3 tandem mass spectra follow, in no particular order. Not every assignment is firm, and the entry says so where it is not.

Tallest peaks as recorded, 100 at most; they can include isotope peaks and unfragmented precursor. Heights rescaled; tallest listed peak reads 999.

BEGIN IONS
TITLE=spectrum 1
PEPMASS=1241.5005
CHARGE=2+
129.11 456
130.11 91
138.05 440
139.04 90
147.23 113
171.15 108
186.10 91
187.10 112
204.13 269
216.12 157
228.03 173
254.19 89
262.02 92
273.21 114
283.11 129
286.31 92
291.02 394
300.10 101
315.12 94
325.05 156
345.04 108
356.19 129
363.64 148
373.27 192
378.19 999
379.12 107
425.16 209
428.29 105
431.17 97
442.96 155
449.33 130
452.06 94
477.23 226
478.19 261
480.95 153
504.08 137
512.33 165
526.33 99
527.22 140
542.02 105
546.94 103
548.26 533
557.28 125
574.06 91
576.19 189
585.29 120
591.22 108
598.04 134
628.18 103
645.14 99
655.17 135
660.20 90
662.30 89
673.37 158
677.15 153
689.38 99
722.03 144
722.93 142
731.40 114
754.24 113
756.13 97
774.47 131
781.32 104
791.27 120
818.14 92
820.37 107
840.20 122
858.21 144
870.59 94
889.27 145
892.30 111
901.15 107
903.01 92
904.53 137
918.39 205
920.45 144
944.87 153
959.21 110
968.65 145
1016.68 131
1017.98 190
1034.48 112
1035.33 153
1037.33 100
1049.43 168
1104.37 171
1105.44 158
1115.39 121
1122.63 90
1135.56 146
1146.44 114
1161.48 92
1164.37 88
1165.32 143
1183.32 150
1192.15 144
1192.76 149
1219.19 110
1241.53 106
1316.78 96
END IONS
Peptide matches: none found

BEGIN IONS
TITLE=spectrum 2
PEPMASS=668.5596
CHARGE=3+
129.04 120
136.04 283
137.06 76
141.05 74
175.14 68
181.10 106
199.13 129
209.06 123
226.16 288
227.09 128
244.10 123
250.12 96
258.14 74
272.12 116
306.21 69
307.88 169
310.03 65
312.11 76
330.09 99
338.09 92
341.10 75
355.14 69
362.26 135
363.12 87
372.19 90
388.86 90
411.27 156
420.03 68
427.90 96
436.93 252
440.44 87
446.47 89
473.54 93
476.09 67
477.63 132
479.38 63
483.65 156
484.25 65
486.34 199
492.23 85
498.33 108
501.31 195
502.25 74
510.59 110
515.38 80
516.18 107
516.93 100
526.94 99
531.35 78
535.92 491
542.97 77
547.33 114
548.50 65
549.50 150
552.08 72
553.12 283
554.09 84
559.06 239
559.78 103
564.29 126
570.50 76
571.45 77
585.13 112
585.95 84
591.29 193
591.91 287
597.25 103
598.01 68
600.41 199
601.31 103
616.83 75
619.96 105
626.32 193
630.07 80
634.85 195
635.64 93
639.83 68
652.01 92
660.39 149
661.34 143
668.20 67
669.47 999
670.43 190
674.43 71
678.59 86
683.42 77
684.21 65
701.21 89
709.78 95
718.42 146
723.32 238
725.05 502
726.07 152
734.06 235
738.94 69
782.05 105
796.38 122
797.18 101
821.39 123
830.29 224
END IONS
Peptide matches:
1. ENES(ph)S(ph)ES(ph)EEEVSRPR | high, 99%
Precursor mass error: -1.3 ppm | Taxon: Mus musculus
Peak labels: 535.92 (y9-H3PO4^2); 436.93 (y7^2); 600.41 (y10-H3PO4^2); 501.31 (y8^2); 307.88 (y5^2); 244.10 (b2); 272.12 (y2); 515.38 (y4); 355.14 (b3-H2O); 175.14 (y1)

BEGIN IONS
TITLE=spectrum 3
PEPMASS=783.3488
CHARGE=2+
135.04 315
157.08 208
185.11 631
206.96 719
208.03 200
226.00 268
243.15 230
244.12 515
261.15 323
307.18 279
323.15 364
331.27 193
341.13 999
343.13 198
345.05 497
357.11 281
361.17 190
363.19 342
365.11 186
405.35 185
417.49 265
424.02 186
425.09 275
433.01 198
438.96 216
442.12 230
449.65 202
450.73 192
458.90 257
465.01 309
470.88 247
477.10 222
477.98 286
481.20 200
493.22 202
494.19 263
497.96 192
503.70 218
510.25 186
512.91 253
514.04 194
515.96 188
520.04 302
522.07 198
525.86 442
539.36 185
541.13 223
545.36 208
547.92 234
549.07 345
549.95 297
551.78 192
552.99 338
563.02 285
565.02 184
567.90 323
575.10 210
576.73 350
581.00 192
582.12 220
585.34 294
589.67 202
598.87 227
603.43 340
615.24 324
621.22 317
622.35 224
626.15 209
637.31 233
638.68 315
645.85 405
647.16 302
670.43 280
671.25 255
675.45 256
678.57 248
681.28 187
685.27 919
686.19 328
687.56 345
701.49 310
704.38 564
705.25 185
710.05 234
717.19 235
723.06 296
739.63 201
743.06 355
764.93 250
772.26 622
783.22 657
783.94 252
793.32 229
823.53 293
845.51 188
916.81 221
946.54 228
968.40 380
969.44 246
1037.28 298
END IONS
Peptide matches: unknown

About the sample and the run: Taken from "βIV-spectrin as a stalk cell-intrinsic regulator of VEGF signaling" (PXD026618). The sample originates from Mus musculus. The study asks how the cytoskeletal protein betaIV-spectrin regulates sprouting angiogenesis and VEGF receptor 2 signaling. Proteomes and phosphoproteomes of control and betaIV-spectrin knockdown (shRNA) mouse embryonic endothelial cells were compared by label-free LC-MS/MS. Measurements were performed with Orbitrap Fusion Lumos as the instrument. Low-resolution MS/MS; allow 0.5 m/z on fragment masses.